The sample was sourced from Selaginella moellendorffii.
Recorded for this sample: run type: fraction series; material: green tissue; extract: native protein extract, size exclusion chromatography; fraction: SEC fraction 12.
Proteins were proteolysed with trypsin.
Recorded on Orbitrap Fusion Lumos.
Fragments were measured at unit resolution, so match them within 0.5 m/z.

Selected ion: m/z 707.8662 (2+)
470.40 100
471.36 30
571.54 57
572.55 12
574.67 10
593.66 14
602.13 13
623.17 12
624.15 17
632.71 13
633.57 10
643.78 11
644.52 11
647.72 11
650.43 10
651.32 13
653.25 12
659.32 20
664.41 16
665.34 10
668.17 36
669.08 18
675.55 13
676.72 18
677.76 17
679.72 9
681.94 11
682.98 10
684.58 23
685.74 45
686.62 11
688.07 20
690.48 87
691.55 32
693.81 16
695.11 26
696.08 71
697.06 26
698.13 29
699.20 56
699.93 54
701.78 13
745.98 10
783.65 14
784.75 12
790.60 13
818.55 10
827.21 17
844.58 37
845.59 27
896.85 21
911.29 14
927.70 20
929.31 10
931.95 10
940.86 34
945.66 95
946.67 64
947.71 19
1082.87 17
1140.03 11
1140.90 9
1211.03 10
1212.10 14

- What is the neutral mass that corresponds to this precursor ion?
  1413.718 Da, i.e. (m/z − 1.00728) × 2.

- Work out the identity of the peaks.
  470.40 is y4; 571.54 is y5; 684.58 is y6; 783.65 is y7; 896.85 is y8; 1082.87 is y10; 679.72 is y13++; 844.58 is b9; 945.66 is b10; 927.70 is b10-H2O; 699.20 is p-H2O++; 471.36 is y4 isotope; 572.55 is y5 isotope; 946.67 is b10 isotope

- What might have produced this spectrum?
  - GM(ox)AGGELVITPPEK: very strong, 99%

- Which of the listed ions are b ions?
  b9 and b10.

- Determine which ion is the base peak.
  Ion: y4. m/z: 470.40. Corresponds to the last 4 residues (PPEK), charge 1+.

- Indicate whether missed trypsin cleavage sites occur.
  There are none.